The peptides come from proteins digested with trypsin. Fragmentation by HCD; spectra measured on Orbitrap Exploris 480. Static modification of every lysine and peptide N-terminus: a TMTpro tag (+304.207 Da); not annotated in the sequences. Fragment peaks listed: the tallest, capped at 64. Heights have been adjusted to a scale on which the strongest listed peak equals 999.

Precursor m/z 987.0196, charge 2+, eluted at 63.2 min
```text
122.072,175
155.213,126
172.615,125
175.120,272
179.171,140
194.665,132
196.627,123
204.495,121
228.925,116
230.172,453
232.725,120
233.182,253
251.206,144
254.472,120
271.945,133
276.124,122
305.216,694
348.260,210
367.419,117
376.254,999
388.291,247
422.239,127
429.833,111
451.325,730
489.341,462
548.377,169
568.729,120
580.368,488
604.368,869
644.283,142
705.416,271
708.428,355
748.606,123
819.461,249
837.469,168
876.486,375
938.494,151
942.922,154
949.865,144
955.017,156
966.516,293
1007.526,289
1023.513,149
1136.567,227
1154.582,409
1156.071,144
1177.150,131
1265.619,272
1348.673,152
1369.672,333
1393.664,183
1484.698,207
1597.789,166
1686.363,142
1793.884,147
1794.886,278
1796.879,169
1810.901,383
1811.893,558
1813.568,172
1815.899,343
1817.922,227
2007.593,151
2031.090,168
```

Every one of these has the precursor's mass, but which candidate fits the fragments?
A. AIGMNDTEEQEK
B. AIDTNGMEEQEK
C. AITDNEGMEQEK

B = AIDTNGMEEQEK. Count the b and y ions that match: 13 for A, 19 for B and 14 for C.

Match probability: 0.99
Peak identities: 305.22 whole tag, 348.26 a1, 376.25 b1, 451.33 y1, 489.34 b2, 580.37 y2, 604.37 b3, 705.42 b4, 708.43 y3, 819.46 b5, 837.47 y4, 876.49 b6, 966.52 y5, 1007.53 b7, 1136.57 b8, 1154.58 y7, 1265.62 b9, 1369.67 y9, 1393.66 b10, 1484.70 y10, 1597.79 y11